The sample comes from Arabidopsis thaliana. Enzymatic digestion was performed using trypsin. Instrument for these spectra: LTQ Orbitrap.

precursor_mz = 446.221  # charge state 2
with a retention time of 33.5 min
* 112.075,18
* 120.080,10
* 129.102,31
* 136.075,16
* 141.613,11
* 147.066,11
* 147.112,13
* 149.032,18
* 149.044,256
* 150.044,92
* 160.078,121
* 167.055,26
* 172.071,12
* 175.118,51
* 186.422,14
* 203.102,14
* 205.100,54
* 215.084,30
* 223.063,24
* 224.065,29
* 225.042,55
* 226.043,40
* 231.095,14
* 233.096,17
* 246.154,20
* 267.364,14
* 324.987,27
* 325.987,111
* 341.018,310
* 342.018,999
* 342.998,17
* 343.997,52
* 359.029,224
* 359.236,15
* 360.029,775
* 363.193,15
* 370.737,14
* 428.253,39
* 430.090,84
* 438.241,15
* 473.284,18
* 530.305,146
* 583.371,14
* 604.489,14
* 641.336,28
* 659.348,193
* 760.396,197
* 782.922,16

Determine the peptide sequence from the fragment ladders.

With a charge of 2+, the precursor at m/z 446.221 amounts to 890.427 Da as a neutral molecule.

The y ladder begins at 19.018 (water plus a proton) and is read from the C-terminus:
y1 175.118: +156.100 = R
y2 246.154: +71.036 = A
y3 359.236: +113.082 = L/I
y4 473.284: +114.048 = N
y5 530.305: +57.021 = G
y6 659.348: +129.043 = E
y7 760.396: +101.048 = T
Delta mass, final y ion to intact peptide (MH+): 131.04 = M

The spectrum matches MTEGNIAR, whose calculated mass is 890.428 Da. The mass differences alone cannot distinguish L from I.

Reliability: high, 99%
Ions assigned: 175.12 -> y1; 246.15 -> y2; 359.24 -> y3; 473.28 -> y4; 530.31 -> y5; 659.35 -> y6; 760.40 -> y7; 233.10 -> b2; 641.34 -> y6-H2O; 215.08 -> b2-H2O; 205.10 -> a2